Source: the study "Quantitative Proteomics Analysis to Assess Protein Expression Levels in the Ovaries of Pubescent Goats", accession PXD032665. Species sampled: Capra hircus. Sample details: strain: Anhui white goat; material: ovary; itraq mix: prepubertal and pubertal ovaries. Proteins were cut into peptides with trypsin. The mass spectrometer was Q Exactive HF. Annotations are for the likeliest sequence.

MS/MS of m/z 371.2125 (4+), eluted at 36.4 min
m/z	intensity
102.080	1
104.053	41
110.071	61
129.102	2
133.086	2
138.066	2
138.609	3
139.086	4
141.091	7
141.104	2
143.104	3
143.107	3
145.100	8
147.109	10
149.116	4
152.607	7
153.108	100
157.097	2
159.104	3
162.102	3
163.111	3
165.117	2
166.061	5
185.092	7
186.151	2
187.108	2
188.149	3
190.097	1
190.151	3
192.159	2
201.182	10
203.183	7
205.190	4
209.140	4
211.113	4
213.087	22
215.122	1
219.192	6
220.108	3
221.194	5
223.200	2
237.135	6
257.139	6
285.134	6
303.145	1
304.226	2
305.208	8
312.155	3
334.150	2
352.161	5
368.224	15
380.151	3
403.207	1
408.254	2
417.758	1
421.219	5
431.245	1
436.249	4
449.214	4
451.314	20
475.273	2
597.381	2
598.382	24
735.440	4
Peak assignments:
ion	m/z
immonium M	104.053
immonium H	110.071
cleaved tag	305.208
internal PDV	312.155
internal DVH	352.161
y3 2+	368.224
a1	408.254
y4 2+	417.758
b1	436.249
internal PDVH	449.214
y1	451.314
y5 2+	475.273
y2	598.382
y3	735.440
Potential peptides:
- (+304.21)-MPDVHFK(+304.21): 99%
Modified residues: an iTRAQ 8-plex tag on the N-terminus and an iTRAQ 8-plex tag on K7
Error: -7.6 ppm
Explained intensity: 40%
Backbone bonds with an ion: 6 of 6
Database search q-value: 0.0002
Precursor neutral mass: 1480.821 Da
Order not fixed by the main ion series: none